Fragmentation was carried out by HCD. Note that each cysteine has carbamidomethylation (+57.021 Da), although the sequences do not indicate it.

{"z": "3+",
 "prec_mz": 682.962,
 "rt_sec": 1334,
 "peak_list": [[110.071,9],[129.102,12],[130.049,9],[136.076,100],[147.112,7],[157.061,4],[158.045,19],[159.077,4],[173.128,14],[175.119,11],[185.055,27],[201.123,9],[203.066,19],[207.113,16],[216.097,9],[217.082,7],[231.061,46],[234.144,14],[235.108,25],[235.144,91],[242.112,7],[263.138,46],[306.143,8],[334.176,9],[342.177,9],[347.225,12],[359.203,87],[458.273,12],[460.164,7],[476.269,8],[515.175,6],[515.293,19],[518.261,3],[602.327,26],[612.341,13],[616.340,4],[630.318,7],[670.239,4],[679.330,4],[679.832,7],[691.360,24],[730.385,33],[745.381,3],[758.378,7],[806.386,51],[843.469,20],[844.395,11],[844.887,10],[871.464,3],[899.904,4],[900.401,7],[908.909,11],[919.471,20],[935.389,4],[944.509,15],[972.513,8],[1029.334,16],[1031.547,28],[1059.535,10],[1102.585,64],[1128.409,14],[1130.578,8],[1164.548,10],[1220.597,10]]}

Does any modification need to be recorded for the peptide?
Yep: deamidation on N1.

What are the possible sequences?
N[+0.9840]DESNEHSDVIDSQELSK
Match probability: 99%

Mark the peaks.
ion	m/z
y7	806.39
b2	231.06
y6	691.36
y8	919.47
a2	203.07
b9	1029.33
y2	234.14
b10	1128.41
y1-H2O	129.10
y3	347.23
y15++	844.40
y16++	908.91
y11	1220.60
imm H	110.07
y4	476.27
y1	147.11
int ESNE	460.16
y16-NH3++	900.40
b9++	515.18
y12++	679.33
y16-H2O++	899.90

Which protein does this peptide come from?
Osteopontin (SPP1, P10451), residues 251 to 268.

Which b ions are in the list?
b2, b9 and b10.